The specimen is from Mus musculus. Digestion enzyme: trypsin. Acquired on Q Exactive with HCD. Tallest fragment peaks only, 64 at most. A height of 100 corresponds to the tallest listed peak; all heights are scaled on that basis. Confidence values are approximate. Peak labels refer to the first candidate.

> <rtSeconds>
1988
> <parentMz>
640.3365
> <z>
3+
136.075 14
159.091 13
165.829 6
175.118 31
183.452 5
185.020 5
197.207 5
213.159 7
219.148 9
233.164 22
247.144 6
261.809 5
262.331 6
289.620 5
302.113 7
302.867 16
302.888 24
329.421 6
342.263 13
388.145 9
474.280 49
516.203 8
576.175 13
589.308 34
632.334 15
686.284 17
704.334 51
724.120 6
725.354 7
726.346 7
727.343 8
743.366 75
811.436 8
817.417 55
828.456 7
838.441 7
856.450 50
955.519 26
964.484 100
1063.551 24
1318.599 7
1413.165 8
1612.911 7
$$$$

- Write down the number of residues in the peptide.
  Peptide length = 16 residues.

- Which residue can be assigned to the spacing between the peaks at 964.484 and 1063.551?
  The observed gap, 99.067, agrees with the residue mass of valine (V), 99.068.

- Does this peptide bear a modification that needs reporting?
  No modifications to list.

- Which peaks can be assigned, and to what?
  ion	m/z
y1	175.118
y3	474.280
y4	589.308
y5	704.334
y6	817.417
y7	964.484
y8	1063.551
b7	743.366
b8	856.450
b9	955.519
b7-H2O	725.354
b8-H2O	838.441
a8	828.456
internal-IV	213.159
internal-VF-CO	219.148
internal-VF	247.144
internal-DW	302.113
internal-QSDG	388.145
Imm-W	159.091

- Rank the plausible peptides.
  KVQSDGQIVFIDDWIR (secure)

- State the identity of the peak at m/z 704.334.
  At m/z 704.334: y5, corresponding to the last 5 residues (DDWIR), charge 1+.

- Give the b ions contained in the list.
  b7, b8 and b9.

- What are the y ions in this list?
  y1, y3, y4, y5, y6, y7 and y8.

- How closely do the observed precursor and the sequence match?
  Since the calculated m/z is 640.3389, the error works out to -3.7 ppm.